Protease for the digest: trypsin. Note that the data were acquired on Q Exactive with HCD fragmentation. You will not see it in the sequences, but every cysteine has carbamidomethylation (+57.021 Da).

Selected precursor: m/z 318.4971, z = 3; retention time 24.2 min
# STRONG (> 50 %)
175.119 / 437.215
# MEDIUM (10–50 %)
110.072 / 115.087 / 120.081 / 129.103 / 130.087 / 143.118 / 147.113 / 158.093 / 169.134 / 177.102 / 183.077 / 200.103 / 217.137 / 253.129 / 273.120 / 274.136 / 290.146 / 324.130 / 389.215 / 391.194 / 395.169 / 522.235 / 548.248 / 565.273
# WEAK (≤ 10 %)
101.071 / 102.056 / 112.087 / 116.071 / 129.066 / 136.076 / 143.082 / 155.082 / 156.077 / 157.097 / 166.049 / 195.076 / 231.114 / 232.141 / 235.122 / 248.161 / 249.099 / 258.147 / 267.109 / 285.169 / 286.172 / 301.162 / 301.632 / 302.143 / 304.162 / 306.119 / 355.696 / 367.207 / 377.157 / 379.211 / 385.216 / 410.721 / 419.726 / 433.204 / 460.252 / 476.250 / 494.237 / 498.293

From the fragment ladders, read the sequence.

The precursor's neutral mass is 952.469 Da, given m/z 318.4971 and charge 3+.

y ladder, starting at 19.018 for water plus a proton, read from the C-terminus:
y1 175.119: +156.101 = R
y2 290.146: +115.027 = D
y3 389.215: +99.069 = V
y4 460.252: +71.037 = A
From: last y ion; to: whole peptide (MH+); difference: 493.22 = an unresolved gap

b-ion series, N-terminus onward, starting at 1.007 (a proton):
b2 267.109: +266.102 = a gap consistent with E + H
b3 324.130: +57.021 = G
b4 395.169: +71.039 = A
b5 494.237: +99.068 = V
b6 565.273: +71.036 = A
The last b ion falls 370.19 short of MH+ minus water, which corresponds to an unresolved gap

The steps fix <gap 266.102>GAVAVDR, where a mass stands for residues that they leave open.

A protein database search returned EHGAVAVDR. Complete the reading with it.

The gap of 266.102 is EH, calculated 266.102.
Whole peptide: calculated 952.473 Da, measured 952.469.

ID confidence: confident
Peaks accounted for:
102.056 a1
110.072 H immonium
112.087 R-NH3 immonium
158.093 y1-NH3
175.119 y1
249.099 b2-H2O
267.109 b2
273.120 y2-NH3
274.136 b6-H2O^2
290.146 y2
306.119 b3-H2O
324.130 b3
377.157 b4-H2O
389.215 y3
395.169 b4
460.252 y4
494.237 b5
565.273 b6